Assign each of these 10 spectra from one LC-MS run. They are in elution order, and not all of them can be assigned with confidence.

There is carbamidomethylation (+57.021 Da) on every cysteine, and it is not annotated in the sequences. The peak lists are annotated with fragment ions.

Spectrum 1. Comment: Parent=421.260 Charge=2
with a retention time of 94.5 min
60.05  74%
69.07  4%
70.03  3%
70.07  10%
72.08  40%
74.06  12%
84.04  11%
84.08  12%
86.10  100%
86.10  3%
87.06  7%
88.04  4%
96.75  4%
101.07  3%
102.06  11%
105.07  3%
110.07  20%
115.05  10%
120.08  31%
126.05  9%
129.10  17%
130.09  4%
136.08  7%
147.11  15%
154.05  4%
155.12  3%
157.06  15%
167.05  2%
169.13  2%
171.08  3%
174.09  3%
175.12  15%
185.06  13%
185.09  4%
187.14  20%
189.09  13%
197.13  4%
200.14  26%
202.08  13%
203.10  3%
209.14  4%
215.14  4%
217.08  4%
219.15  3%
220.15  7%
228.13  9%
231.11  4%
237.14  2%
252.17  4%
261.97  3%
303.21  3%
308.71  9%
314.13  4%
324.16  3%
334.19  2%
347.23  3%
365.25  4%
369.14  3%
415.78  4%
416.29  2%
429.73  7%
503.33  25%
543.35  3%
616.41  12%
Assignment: unknown
Observed mass: 840.505 Da

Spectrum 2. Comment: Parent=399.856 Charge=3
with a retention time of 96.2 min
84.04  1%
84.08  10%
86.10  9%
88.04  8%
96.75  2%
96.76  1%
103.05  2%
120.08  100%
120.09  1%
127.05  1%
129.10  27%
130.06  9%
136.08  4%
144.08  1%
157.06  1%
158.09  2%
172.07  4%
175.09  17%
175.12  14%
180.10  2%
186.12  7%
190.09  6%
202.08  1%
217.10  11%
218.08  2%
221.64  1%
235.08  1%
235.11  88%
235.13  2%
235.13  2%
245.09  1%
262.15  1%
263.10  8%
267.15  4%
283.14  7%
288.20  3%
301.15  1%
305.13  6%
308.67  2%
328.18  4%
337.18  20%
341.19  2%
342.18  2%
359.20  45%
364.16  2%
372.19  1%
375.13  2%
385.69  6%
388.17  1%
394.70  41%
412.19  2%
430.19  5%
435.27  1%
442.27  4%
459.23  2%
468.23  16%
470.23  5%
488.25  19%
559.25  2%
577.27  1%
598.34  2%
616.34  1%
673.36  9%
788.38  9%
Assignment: unassigned
Observed mass: 1196.546 Da

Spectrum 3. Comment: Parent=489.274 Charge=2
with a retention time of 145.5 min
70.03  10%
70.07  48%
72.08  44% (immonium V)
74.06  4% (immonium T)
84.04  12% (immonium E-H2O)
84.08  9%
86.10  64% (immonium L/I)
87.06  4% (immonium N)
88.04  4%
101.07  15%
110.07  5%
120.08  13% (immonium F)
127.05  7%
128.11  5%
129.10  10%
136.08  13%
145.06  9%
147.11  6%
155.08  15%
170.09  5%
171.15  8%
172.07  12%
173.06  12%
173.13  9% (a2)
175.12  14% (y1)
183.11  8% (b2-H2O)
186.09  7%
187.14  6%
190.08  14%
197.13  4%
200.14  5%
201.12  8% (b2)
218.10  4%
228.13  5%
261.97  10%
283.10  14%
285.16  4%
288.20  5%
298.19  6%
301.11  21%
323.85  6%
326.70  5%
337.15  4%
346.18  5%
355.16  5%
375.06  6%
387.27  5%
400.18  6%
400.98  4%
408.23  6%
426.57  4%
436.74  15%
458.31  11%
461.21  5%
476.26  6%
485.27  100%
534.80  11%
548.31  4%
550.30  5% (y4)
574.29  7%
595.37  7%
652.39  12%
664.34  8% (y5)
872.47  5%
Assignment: VTINFVER (0.55)
Observed mass: 976.533 Da

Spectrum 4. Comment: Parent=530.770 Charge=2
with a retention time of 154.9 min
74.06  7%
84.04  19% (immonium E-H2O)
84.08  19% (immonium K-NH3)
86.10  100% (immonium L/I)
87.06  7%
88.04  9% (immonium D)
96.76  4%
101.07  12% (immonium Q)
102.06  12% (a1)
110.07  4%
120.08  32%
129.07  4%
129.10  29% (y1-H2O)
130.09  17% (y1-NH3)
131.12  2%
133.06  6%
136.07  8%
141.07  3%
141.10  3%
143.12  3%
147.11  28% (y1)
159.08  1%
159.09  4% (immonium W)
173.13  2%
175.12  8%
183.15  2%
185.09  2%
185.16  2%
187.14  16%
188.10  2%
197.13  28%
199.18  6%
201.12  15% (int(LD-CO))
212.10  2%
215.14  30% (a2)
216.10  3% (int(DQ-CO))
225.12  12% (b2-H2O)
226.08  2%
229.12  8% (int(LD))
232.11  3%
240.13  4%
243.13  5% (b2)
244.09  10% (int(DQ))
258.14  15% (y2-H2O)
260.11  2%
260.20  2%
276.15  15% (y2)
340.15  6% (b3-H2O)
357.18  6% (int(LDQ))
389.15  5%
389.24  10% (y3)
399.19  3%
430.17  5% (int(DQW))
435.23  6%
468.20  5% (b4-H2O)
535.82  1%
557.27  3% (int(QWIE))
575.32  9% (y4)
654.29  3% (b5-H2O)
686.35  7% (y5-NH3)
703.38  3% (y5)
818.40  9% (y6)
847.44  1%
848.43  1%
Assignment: ELDQWIEK (0.98)
Matched intensity: 70%
Observed mass: 1059.525 Da

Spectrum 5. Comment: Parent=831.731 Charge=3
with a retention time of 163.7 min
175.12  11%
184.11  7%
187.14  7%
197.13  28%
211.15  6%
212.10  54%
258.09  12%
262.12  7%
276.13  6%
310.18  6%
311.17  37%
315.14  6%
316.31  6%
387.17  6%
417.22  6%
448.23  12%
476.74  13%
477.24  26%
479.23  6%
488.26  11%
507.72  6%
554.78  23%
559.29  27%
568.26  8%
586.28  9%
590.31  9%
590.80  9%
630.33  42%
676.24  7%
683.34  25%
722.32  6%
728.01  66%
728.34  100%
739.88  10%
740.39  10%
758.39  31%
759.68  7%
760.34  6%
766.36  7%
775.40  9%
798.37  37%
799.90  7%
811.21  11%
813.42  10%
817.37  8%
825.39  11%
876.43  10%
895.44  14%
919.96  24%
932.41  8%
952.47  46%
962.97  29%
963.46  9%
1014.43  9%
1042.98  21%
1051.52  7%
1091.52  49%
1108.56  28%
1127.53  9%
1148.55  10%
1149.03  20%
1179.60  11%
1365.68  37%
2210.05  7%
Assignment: unknown
Observed mass: 2492.171 Da

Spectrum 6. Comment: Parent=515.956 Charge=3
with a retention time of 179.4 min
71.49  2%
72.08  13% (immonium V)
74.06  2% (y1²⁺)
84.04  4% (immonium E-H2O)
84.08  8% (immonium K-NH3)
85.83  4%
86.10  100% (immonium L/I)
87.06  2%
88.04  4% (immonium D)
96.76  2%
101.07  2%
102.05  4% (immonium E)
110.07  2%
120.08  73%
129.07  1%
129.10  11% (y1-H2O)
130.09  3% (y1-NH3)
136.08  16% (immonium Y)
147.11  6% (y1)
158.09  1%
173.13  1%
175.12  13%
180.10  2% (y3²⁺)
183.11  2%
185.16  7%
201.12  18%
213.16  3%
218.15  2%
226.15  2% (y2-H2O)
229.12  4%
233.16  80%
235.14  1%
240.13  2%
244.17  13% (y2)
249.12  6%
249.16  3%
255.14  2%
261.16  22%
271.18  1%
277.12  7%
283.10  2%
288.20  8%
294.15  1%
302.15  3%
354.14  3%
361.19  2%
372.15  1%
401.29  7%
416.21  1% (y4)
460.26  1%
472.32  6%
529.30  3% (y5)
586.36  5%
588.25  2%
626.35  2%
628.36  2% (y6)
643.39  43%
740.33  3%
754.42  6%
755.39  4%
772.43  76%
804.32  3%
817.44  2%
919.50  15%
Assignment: IKEVDGLYVLGDPK (0.60)
Observed mass: 1544.846 Da

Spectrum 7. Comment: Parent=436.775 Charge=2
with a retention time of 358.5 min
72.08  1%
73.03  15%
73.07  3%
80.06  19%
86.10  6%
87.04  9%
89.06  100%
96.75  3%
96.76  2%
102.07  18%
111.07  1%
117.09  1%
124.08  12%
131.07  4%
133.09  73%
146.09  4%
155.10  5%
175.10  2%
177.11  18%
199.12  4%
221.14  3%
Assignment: unassigned
Observed mass: 871.535 Da

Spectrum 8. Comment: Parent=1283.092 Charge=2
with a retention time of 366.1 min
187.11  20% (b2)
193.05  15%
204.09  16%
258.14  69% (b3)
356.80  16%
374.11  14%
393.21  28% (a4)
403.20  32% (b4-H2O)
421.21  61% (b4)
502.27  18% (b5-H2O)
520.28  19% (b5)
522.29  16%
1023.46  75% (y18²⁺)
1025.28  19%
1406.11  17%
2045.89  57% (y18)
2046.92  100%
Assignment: SVAYVPISGWHGDNMIEESTNMK (0.60)
Observed mass: 2564.169 Da

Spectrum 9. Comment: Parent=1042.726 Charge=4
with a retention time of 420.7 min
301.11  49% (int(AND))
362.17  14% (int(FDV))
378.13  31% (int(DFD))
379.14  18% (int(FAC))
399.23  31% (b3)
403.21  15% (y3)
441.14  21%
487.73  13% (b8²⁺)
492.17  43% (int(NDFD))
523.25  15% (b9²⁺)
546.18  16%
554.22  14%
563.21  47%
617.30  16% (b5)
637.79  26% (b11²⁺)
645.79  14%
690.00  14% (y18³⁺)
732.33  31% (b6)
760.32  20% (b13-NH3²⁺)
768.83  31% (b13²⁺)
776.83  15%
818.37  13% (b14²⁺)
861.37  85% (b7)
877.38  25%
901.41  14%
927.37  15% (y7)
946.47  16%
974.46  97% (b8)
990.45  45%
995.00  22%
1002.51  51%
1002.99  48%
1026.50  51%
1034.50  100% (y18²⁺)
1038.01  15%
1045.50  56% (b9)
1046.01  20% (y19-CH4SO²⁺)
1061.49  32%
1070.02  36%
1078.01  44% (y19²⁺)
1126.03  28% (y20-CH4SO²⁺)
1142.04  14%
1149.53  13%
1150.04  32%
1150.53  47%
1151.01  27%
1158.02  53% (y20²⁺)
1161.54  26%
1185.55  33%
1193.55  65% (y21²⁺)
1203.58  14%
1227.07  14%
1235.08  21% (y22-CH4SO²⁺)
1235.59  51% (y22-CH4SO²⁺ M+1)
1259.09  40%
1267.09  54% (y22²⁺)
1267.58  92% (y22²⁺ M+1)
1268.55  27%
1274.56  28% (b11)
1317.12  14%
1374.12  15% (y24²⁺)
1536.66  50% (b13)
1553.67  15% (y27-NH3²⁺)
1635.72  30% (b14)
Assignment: RLESMDEIANDFDVFACSPGLGAFELLKDETM[Oxidation]M[Oxidation]PMR (0.80) / RLESMDEIANDFDVFACSPGLGAFELLKDETM[Oxidation]MPM[Oxidation]R (0.05)
Observed mass: 4166.875 Da

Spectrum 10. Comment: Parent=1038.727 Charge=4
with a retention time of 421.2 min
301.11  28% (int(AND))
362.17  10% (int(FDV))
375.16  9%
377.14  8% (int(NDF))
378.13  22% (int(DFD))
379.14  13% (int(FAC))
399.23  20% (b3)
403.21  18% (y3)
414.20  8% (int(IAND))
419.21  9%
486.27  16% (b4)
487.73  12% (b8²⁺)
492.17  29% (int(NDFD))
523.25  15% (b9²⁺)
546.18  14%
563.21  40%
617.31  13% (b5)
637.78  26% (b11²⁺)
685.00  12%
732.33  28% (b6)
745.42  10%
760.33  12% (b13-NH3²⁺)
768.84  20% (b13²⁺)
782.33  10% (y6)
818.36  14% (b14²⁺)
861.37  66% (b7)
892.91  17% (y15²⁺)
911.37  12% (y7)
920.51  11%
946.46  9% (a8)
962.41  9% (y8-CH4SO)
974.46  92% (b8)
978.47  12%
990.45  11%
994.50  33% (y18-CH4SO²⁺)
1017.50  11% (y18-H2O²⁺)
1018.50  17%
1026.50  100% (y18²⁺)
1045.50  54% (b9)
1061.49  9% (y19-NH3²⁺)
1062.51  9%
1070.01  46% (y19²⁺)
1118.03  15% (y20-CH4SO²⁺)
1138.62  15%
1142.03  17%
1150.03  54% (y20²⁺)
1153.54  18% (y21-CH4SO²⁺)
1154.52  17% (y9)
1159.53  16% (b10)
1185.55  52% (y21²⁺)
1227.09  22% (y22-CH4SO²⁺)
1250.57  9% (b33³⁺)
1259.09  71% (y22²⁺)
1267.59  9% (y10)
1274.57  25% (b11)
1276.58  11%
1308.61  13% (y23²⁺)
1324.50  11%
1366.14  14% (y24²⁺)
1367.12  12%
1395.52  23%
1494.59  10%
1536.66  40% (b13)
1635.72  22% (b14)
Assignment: RLESMDEIANDFDVFACSPGLGAFELLKDETM[Oxidation]MPMR (0.45) / RLESMDEIANDFDVFACSPGLGAFELLKDETMM[Oxidation]PMR (0.40) / RLESMDEIANDFDVFACSPGLGAFELLKDETMMPM[Oxidation]R (0.15)
Observed mass: 4150.879 Da

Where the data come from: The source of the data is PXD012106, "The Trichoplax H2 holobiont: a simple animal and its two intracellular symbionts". The specimen is from Trichoplax sp. H2. Experimental condition: material: whole animals. Peptides were generated by digestion with trypsin. Instrument and fragmentation method: Q Exactive, HCD.